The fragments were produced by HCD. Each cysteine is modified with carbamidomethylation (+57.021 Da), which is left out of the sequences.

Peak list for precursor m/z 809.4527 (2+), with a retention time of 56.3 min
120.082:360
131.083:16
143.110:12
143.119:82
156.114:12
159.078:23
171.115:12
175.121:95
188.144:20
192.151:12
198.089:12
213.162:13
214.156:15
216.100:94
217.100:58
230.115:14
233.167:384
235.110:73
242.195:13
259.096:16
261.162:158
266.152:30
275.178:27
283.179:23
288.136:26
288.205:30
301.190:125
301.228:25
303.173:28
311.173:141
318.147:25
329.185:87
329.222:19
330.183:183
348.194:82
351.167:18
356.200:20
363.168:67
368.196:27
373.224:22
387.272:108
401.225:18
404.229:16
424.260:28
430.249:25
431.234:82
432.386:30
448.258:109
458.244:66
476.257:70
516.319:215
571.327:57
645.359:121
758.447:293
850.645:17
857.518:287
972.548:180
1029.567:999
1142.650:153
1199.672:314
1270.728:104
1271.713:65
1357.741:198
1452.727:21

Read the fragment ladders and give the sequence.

The precursor appears at m/z 809.4527 with charge 2+; its neutral mass is 1616.891 Da.

Take water plus a proton (19.018) as the start and read the y series from the C-terminus:
y1 175.121: +156.103 = R
y2 288.205: +113.084 = L/I
y3 387.272: +99.067 = V
y4 516.319: +129.047 = E
y5 645.359: +129.040 = E
y6 758.447: +113.088 = L/I
y7 857.518: +99.071 = V
y8 972.548: +115.030 = D
y9 1029.567: +57.019 = G
y10 1142.650: +113.083 = L/I
y11 1199.672: +57.022 = G
y13 1357.741: +158.069 = a mass that would fit A + S, or G + T
What remains between the final y ion and the whole peptide (MH+)? 260.16 = a mass that would fit F + L/I

b ladder, starting at 1.007 for a proton, read from the N-terminus:
b2 261.162: +260.155 = a mass that would fit F + L/I
b3 348.194: +87.032 = S
b ion 476.257: +128.063 = a mass that would fit Q, or A + G

Given the precursor mass, the b ion at 348.194 and the y ion at 1199.672 break bonds that are 71.04 apart: A

Together the steps give <gap 260.155>SAGLGDVLEEVLR, with each open stretch written as its mass. Mass does not tell L from I, so L stands for either.

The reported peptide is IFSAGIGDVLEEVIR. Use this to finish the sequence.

Gap 260.155 -> IF (260.152)
The peptide's calculated mass is 1616.877 Da.

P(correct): 99%
Annotation: y1 +R = 175.121, y2 +I = 288.205, y3 +V = 387.272, y4 +E = 516.319, y5 +E = 645.359, y6 +L = 758.447, y7 +V = 857.518, y8 +D = 972.548, y9 +G = 1029.567, y10 +I = 1142.650, y11 +G = 1199.672, y13 +SA = 1357.741, b2 +IF = 261.162, b3 +S = 348.194, b5 +AG = 476.257, b3-18 = 330.183, b4-18 = 401.225, b5-18 = 458.244, b6-18 = 571.327, a2 = 233.167, a5 = 448.258, internal-SA-28 = 131.083, internal-GI-28 = 143.119, internal-SA = 159.078, internal-GI = 171.115, internal-SAG-18 = 198.089, internal-VL = 213.162, internal-SAG = 216.100, internal-FS-18 = 217.100, internal-FS = 235.110, internal-EE = 259.096, internal-SAGI = 329.185, internal-FSAG = 363.168, imm F = 120.082